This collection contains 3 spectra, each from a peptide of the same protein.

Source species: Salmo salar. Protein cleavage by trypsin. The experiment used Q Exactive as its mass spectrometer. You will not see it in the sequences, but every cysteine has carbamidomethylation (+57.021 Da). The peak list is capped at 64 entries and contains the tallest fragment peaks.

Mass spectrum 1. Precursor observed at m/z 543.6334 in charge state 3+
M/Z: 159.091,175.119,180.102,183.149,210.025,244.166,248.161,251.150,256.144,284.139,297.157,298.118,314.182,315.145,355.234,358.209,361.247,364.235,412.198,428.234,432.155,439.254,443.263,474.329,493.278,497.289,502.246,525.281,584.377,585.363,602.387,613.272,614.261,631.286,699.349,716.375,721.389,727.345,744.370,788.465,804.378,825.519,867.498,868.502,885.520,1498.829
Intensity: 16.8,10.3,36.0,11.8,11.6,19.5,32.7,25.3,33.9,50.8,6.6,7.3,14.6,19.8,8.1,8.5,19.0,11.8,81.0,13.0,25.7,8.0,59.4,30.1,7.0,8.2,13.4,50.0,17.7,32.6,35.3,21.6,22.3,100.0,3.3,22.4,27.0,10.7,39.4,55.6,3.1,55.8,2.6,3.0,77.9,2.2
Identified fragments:
- y2 +TK, 248.161
- y3 +L, 361.247
- y4 +L, 474.329
- y5 +Q, 602.387
- y6 +W, 788.465
- y7 +P, 885.520
- y7++, 443.263
- b3 +KAN, 314.182
- b5 +MG, 502.246
- b6 +E, 631.286
- b7 +I, 744.370
- y5-H2O, 584.377
- y5-NH3, 585.363
- y7-NH3, 868.502
- b3-NH3, 297.157
- b6-H2O, 613.272
- b6-NH3, 614.261
- b7-NH3, 727.345
- a7, 716.375
- internal-PW-CO, 256.144
- internal-PW, 284.139
- internal-WQ, 315.145
- internal-QLL, 355.234
- internal-PWQ, 412.198
- internal-NMGE, 432.155
- internal-IPWQ, 525.281
- Imm-W, 159.091
Assignment: KANMGEIPWQLLTK
Chance of being right: 0.99

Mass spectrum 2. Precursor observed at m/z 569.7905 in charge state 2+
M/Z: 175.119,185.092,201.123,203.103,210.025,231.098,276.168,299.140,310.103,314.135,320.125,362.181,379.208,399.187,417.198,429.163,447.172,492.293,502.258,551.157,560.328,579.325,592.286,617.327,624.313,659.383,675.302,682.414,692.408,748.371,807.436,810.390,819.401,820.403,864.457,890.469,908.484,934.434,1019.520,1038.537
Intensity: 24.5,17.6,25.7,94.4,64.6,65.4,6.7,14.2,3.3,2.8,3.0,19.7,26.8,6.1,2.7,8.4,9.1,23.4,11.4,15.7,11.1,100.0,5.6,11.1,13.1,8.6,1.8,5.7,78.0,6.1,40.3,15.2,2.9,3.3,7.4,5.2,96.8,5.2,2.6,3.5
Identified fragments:
- y1 +R, 175.119
- y3 +FG, 379.208
- y4 +I, 492.293
- y5 +S, 579.325
- y6 +I, 692.408
- y7 +D, 807.436
- y8 +T, 908.484
- b2 +TE, 231.098
- b4 +TD, 447.172
- y3-NH3, 362.181
- y8-H2O, 890.469
- y9-H2O, 1019.520
- b3-H2O, 314.135
- b4-H2O, 429.163
- a2, 203.103
- internal-IS, 201.123
- internal-TDIS, 417.198
Assignment: TETDISIFGR
Chance of being right: 0.99

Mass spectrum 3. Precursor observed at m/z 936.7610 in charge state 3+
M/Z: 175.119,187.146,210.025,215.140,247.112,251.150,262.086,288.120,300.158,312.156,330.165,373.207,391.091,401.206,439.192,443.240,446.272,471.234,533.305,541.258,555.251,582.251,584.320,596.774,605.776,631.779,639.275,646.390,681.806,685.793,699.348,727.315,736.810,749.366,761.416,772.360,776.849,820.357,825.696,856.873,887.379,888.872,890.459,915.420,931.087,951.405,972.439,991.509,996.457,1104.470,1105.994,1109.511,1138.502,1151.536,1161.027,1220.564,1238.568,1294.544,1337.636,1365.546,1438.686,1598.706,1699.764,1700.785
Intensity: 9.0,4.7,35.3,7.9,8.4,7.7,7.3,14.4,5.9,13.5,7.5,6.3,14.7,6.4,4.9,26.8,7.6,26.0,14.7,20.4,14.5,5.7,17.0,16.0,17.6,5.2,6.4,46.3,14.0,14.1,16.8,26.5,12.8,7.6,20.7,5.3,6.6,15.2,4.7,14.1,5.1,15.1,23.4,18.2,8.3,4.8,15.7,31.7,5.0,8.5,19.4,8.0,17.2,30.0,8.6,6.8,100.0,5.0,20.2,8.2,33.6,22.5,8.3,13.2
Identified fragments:
- y1 +R, 175.119
- y4 +GTL, 446.272
- y5 +S, 533.305
- y6 +L, 646.390
- y7 +D, 761.416
- y8 +E, 890.459
- y9 +T, 991.509
- y10 +C, 1151.536
- y11 +S, 1238.568
- y12 +V, 1337.636
- y13 +T, 1438.686
- y14 +C, 1598.706
- y15 +T, 1699.764
- y22+++, 825.696
- b4, 471.234
- b5 +L, 584.320
- b6 +D, 699.348
- b8 +TD, 915.420
- b9 +G, 972.439
- b10 +H, 1109.511
- b10++, 555.251
- b11++ +T, 605.776
- b12++ +C, 685.793
- y11-H2O, 1220.564
- y20-NH3++, 1104.470
- b11-H2O++, 596.774
- b13-H2O++, 727.315
- b14-H2O++, 776.849
- b15-H2O++, 820.357
- a4, 443.240
- precursor-NH3+++, 931.087
- internal-TL-CO, 187.146
- internal-TL, 215.140
- internal-HL, 251.150
- internal-TC, 262.086
- internal-LDT-H2O, 312.156
- internal-LDT, 330.165
Assignment: LGYHLDTDGHTCTVSCTEDLSGTLR
Chance of being right: 0.99

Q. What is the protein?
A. Mannan-binding lectin serine protease 2 (LOC106597909, A0A1S3QWE3).

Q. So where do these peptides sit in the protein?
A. LGYHLDTDGHTCTVSCTEDLSGTLR (161-185), TETDISIFGR (423-432), KANMGEIPWQLLTK (438-451).

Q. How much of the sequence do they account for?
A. Covered: 49 of 696 residues = 7%.